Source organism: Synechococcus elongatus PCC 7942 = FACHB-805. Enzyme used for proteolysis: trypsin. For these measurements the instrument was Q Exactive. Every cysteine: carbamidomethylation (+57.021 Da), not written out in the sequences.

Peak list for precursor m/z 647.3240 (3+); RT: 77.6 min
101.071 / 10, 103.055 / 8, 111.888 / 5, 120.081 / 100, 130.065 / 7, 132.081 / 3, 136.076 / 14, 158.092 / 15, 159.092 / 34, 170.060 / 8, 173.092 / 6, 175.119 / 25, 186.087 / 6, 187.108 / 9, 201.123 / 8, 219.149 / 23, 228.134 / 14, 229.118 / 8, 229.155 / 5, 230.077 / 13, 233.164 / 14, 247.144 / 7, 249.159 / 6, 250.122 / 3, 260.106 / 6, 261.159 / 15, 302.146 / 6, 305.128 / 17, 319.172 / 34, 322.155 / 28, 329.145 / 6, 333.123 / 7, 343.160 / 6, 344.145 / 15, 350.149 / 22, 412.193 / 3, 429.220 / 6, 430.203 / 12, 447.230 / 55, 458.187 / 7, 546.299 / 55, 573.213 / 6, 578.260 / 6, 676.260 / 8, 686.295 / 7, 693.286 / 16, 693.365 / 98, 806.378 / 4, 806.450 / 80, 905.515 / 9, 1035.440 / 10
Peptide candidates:
- WYLDDLNDVLFVQGSR [very high, 99%]
Molecular formula: C89H130N22O27 | Precursor mass error: +1.3 ppm | Explained intensity: 87% | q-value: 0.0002
Peaks accounted for: 175.12: y1, 319.17: y3, 447.23: y4, 546.30: y5, 693.37: y6, 806.45: y7, 905.52: y8, 350.15: b2, 578.26: b4, 693.29: b5, 806.38: b6, 1035.44: b8, 158.09: y1-NH3, 302.15: y3-NH3, 429.22: y4-H2O, 430.20: y4-NH3, 322.16: a2, 186.09: QG internal, 201.12: LD-CO internal, 219.15: FV-CO internal, 228.13: LN internal, 229.12: LD internal, 230.08: ND internal, 233.16: LF-CO internal, 247.14: FV internal, 261.16: LF internal, 329.15: NDV internal, 343.16: DLN internal, 344.15: LDD internal, 458.19: DDLN internal, 101.07: imm. Q, 120.08: imm. F, 136.08: imm. Y, 159.09: imm. W